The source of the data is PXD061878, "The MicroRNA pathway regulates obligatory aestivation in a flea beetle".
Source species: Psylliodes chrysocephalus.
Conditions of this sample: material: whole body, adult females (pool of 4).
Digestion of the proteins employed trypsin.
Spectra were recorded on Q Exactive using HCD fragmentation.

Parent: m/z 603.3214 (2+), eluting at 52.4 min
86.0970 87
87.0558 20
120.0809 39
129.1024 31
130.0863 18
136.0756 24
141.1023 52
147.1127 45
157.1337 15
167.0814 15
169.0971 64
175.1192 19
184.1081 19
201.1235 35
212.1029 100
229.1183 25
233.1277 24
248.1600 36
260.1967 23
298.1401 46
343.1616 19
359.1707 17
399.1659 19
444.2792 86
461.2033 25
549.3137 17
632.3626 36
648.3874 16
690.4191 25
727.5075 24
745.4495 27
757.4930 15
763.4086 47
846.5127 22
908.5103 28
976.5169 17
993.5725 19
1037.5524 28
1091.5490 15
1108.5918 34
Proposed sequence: PAEYIGESVLK - 0.99
Modifications: none | Molecular formula: C55H88N12O18 | Monoisotopic mass: 1204.6340 Da | Backbone bonds with an ion: 7 of 10 | Protein's organism: Psylliodes chrysocephalus | Observed mass: 1204.628 Da | Peptide ends: one end was not made by the enzyme | Order taken from the database: G6-V9
Peak annotations: 147.1127: y1; 260.1967: y2; 632.3626: y6; 745.4495: y7; 908.5103: y8; 1037.5524: y9; 1108.5918: y10; 169.0971: b2; 298.1401: b3; 461.2033: b4; 129.1024: y1-H2O; 130.0863: y1-NH3; 141.1023: a2; 86.0970: imm L/I; 136.0756: imm Y